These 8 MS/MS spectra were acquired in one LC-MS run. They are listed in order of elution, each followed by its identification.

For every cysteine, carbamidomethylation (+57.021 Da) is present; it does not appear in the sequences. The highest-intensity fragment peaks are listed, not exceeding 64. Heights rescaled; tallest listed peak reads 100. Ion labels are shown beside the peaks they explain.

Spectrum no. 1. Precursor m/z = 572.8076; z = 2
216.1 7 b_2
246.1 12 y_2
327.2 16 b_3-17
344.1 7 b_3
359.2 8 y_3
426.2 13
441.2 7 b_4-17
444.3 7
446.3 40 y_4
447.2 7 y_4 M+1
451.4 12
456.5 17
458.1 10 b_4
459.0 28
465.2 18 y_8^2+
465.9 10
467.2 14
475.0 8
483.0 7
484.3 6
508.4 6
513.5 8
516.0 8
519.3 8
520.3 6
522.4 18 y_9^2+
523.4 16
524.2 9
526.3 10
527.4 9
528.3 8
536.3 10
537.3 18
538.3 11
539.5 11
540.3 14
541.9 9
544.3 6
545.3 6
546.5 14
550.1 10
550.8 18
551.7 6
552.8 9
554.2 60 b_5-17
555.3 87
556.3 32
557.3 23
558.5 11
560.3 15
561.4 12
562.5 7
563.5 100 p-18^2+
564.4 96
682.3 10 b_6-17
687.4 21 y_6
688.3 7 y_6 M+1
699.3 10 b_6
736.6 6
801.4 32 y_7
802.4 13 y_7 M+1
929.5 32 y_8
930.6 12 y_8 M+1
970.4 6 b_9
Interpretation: TNQNIQSLAR, probability 0.99
PTMs: none
Share of listed intensity explained: 41%
Protein's organism: Chlamydomonas reinhardtii

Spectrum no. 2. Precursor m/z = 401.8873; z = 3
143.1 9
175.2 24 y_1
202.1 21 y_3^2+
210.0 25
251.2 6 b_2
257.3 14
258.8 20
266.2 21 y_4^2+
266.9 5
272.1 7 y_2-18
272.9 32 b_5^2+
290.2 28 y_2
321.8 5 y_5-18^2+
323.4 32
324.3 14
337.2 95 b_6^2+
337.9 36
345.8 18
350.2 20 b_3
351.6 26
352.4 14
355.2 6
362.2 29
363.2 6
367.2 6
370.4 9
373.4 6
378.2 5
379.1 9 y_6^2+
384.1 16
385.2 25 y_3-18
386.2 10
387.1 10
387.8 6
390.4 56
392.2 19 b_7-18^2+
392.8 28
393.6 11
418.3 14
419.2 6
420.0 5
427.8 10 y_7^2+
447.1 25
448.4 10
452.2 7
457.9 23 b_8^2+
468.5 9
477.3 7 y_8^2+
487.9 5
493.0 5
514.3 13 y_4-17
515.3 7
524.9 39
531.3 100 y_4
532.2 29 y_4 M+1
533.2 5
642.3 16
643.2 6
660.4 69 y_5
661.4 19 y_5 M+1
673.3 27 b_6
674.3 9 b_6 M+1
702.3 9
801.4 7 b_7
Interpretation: IHVPPEQLDR, probability 0.99
PTMs: none
Share of listed intensity explained: 52%

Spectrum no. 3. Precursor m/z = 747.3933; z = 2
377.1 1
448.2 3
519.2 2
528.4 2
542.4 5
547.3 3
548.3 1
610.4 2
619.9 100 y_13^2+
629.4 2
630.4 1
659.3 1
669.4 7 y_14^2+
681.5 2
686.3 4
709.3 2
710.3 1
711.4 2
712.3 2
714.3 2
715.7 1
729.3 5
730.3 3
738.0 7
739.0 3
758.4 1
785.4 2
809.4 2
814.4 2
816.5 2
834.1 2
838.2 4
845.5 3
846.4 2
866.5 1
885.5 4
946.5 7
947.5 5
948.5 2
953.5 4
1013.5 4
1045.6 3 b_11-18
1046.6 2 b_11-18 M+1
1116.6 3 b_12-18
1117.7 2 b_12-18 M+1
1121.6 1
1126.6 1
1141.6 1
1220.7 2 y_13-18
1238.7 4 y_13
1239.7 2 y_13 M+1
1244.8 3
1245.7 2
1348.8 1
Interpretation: GVVPPCVAADPAAAAK, probability 0.90
PTMs: only the fixed ones
Share of listed intensity explained: 52%
Protein's organism: Chlamydomonas reinhardtii

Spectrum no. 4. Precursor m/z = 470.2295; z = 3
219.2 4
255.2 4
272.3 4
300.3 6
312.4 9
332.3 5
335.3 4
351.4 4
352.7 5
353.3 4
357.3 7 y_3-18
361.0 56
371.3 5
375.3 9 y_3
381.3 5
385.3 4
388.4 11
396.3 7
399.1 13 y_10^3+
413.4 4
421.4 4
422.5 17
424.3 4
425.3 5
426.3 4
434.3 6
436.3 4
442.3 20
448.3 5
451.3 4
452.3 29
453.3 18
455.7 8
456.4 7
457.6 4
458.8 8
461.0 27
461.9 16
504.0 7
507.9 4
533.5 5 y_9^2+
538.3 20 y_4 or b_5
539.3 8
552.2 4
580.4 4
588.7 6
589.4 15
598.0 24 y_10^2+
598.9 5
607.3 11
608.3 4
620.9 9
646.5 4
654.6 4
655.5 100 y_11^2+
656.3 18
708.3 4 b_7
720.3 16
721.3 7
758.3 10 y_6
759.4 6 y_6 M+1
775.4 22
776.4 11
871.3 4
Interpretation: VDEHGLGYYLDK, probability 0.99
PTMs: none
Share of listed intensity explained: 28%
Protein's organism: Chlamydomonas reinhardtii

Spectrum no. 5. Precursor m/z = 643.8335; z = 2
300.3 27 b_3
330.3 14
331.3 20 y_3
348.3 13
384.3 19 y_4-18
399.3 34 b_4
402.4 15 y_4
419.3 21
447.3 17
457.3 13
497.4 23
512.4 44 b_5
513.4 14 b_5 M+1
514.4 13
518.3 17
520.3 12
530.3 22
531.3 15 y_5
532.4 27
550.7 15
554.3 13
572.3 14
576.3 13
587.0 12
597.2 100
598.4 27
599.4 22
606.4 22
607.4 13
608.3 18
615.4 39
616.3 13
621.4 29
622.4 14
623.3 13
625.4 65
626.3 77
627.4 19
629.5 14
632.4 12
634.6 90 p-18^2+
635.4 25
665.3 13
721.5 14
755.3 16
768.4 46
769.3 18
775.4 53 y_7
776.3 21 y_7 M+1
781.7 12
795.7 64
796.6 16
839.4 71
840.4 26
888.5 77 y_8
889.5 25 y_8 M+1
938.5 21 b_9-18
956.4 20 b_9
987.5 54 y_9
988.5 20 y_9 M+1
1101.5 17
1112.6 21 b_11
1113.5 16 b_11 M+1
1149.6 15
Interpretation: DAIVIEDEAGVR, probability 0.99
PTMs: none
Share of listed intensity explained: 35%
Protein's organism: Chlamydomonas reinhardtii

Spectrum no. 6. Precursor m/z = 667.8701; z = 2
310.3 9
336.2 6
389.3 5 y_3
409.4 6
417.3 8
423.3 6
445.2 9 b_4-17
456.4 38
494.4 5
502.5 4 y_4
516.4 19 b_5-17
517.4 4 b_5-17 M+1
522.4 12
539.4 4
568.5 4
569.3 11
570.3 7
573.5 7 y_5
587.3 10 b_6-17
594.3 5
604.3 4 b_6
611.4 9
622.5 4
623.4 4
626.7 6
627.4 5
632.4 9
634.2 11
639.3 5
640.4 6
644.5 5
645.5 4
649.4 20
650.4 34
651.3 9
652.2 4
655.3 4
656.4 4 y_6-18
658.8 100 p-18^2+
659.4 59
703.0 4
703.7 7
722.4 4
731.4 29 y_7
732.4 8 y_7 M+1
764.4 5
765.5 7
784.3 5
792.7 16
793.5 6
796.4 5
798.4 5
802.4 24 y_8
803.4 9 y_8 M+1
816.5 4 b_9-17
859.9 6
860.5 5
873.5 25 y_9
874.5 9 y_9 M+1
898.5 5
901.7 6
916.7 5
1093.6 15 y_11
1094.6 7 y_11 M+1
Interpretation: QLGYAAGTAIELK, probability 0.99
PTMs: none
Share of listed intensity explained: 42%
Protein's organism: Chlamydomonas reinhardtii

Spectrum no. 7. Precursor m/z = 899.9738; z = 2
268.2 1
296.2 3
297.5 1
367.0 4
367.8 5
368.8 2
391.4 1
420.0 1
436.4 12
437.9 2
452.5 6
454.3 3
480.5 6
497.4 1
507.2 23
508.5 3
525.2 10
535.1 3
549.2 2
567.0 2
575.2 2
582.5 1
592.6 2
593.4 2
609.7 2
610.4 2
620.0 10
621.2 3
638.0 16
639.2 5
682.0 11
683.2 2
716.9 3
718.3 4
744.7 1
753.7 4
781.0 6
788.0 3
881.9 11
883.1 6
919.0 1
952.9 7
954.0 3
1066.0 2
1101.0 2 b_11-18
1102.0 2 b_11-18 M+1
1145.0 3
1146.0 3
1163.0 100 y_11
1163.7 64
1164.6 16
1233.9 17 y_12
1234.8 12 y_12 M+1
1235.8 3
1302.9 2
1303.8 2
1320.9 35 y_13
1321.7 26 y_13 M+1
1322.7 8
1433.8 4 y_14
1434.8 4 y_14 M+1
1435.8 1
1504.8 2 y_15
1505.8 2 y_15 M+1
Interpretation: FFAISAPLATVFDNTGK, probability 0.99
PTMs: none
Share of listed intensity explained: 41%
Protein's organism: Chlamydomonas reinhardtii

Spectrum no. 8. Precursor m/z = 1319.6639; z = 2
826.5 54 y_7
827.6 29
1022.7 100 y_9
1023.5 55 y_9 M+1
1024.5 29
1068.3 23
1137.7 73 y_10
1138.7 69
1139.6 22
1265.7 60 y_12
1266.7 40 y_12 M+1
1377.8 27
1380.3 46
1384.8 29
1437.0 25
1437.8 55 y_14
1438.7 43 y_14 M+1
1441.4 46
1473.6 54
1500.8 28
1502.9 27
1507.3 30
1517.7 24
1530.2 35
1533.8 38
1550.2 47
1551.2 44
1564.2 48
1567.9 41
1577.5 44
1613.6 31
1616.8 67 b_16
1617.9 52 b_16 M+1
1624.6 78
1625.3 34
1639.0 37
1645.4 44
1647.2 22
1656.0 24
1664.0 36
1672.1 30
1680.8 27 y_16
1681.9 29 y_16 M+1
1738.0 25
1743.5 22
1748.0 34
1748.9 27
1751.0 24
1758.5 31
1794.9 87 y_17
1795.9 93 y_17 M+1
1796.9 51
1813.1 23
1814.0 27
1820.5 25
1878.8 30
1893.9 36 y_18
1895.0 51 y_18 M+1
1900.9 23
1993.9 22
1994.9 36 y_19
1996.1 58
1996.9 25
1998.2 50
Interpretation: GQLVFVTVNNEGDGADPVTNFFGLK, probability 0.90
PTMs: none
Share of listed intensity explained: 37%
Protein's organism: Chlamydomonas reinhardtii

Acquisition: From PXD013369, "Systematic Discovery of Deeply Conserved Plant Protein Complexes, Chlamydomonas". Source species: Chlamydomonas reinhardtii. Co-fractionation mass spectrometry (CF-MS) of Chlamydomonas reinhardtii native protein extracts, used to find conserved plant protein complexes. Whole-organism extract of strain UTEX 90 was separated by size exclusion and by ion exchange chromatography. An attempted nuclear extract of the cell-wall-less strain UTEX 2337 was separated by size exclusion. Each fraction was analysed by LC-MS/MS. Sample details: run type: fraction series; material: whole cells; fraction: 50. The enzyme used for digestion was trypsin. Fragmentation type: CID. Fragment m/z values are accurate only to about 0.5.